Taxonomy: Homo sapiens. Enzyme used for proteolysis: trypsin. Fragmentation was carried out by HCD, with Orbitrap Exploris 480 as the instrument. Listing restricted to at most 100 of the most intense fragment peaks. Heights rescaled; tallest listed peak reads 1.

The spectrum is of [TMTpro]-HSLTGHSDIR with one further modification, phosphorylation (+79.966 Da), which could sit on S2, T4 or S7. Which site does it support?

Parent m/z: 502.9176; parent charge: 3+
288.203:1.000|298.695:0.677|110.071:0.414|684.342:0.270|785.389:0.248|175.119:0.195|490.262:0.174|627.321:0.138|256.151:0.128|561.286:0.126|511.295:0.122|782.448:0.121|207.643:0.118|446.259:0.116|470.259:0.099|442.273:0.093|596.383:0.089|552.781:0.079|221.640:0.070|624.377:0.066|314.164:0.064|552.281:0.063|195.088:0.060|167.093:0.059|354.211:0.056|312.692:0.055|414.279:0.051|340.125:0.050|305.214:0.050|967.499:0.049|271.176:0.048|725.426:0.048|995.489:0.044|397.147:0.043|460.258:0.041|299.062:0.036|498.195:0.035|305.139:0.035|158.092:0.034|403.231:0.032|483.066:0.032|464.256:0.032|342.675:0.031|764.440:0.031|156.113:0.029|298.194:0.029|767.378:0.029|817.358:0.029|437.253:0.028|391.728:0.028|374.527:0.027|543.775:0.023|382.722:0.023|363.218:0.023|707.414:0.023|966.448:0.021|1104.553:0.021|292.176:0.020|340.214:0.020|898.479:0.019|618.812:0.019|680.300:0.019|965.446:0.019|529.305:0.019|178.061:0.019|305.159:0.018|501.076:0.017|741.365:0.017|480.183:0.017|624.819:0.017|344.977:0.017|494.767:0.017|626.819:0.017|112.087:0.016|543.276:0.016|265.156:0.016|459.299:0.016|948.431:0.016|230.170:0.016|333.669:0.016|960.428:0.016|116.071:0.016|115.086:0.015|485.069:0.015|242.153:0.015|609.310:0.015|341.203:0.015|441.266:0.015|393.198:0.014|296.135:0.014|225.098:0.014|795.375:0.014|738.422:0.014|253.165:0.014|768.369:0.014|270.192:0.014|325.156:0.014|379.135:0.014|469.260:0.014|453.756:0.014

The modification is assigned to S2: [TMTpro]-HS[Phospho]LTGHSDIR. The fragment evidence, b2 2+ at 305.139, y7 at 785.389 and y8 at 898.479, agrees with S2 but not with T4. Ion(s) y4 at 490.262, y6 at 684.342 and y7 at 785.389: match for S2, no match for S7.

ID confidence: confident, 99%
Labelled peaks: 175.12 -> y1; 288.20 -> y2; 403.23 -> y3; 490.26 -> y4; 627.32 -> y5; 314.16 -> y5 2+; 684.34 -> y6; 342.68 -> y6 2+; 785.39 -> y7; 393.20 -> y7 2+; 898.48 -> y8; 442.27 -> b1; 221.64 -> b1 2+; 305.14 -> b2 2+; 158.09 -> y1-NH3; 270.19 -> y2-H2O; 271.18 -> y2-NH3; 609.31 -> y5-H2O; 305.16 -> y5-H2O 2+; 333.67 -> y6-H2O 2+; 767.38 -> y7-H2O; 768.37 -> y7-NH3; 967.50 -> y9-H3PO4; 511.30 -> b2-H3PO4; 256.15 -> b2-H3PO4 2+; 296.14 -> b2-H2O 2+; 624.38 -> b3-H3PO4; 312.69 -> b3-H3PO4 2+; 725.43 -> b4-H3PO4; 363.22 -> b4-H3PO4 2+; 782.45 -> b5-H3PO4; 391.73 -> b5-H3PO4 2+; 460.26 -> b6-H3PO4 2+; 561.29 -> b8-H3PO4 2+; 414.28 -> a1; 470.26 -> prec-H3PO4 3+; 167.09 -> int GH-CO; 195.09 -> int GH; 225.10 -> int HS; 340.13 -> int HSD; 397.15 -> int GHSD; 110.07 -> immonium H; 112.09 -> immonium R-NH3; 305.21 -> intact tag